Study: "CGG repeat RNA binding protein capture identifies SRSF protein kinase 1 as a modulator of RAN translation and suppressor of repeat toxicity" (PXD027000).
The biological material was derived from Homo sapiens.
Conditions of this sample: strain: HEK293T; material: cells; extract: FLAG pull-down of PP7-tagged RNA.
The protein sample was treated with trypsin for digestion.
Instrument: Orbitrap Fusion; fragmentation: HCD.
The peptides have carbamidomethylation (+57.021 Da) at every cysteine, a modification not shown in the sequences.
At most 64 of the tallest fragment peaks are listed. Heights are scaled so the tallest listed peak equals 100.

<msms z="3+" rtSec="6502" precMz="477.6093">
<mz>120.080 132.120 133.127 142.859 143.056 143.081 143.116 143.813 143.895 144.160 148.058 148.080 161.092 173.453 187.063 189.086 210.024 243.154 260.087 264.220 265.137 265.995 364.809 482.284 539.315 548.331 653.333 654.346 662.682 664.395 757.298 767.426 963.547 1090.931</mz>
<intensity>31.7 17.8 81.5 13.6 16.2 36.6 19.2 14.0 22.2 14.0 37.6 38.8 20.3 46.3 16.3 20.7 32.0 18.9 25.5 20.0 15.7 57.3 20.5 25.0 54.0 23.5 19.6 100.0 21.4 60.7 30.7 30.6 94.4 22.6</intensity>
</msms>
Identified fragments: 654.35 = y6+, 963.55 = y9+, 133.13 = y1-H2O+, 664.40 = b6+, 539.32 = y5+, 120.08 = immonium F, 767.43 = y7+, 260.09 = int DGS, 482.28 = y9++, 548.33 = y10++, 189.09 = b2+, 161.09 = a2+, 264.22 = y2+
Sequences that fit:
1. STFK[Label:2H(4)]PVIDGSMLK[Label:2H(4)] (confidence 0.99)
Formula: C64H99[2H]8N15O19S | Calculated monoisotopic mass: 1429.8091 Da | Error: -2.1 ppm | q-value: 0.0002 | Species: Homo sapiens | Measured neutral mass: 1429.806 Da | Order not fixed by the main ion series: S1-T2, P5-V6, G9-M11, L12-K13